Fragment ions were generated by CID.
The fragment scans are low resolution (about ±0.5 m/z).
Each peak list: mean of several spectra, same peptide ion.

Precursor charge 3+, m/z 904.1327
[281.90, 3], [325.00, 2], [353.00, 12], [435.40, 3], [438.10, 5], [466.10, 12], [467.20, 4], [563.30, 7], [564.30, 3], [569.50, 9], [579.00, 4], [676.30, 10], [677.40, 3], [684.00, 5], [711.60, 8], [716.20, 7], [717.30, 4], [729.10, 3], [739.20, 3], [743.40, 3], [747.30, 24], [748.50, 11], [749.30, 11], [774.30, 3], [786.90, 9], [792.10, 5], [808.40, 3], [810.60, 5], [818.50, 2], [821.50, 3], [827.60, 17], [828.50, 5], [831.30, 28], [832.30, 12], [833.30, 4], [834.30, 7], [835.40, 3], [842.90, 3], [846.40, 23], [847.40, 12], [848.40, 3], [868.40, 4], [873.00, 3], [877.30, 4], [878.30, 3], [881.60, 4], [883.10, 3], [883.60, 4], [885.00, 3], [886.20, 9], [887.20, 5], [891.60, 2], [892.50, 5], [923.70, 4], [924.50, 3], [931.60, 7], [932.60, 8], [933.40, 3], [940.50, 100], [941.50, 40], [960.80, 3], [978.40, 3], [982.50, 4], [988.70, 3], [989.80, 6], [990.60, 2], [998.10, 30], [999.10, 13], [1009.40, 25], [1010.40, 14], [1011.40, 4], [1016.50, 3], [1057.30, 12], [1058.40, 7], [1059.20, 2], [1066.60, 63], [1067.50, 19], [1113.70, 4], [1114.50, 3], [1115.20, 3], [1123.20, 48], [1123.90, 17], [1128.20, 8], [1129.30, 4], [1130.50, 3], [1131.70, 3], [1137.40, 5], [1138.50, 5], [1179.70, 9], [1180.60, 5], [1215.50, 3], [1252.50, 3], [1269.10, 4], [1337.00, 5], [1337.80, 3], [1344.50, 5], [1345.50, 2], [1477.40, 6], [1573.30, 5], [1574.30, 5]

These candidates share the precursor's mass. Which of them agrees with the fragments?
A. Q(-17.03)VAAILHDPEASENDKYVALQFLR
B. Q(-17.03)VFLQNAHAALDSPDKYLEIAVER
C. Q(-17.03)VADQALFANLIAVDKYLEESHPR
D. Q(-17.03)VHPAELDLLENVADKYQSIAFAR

Q(-17.03)VAAILHDPEASENDKYVALQFLR (A).

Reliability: 99%
Marked peaks: 940.50 is y16^2 | 1066.60 is y18^2 | 1123.20 is y19^2 | 998.10 is y17^2 | 831.30 is b8 | 1009.40 is y8 | 747.30 is y6 | 846.40 is y7 | 827.60 is y14^2 | 1010.40 is y8 iso1 | 1057.30 is b10 | 353.00 is b4 | 466.10 is b5 | 832.30 is b8 iso1 | 847.40 is y7 iso1 | 749.30 is y19^3 | 676.30 is y5 | 1179.70 is y20^2 | 786.90 is y20^3 | 569.50 is y9^2 | 711.60 is y18^3 | 1058.40 is b10 iso1 | 563.30 is y4 | 716.20 is b7 | 1344.50 is b13 | 467.20 is b5 iso1 | 982.50 is b18^2 | 717.30 is b7 iso1 | 677.40 is y5 iso1 | 564.30 is y4 iso1 | 1215.50 is b12 | 1252.50 is y10 | 1345.50 is b13 iso1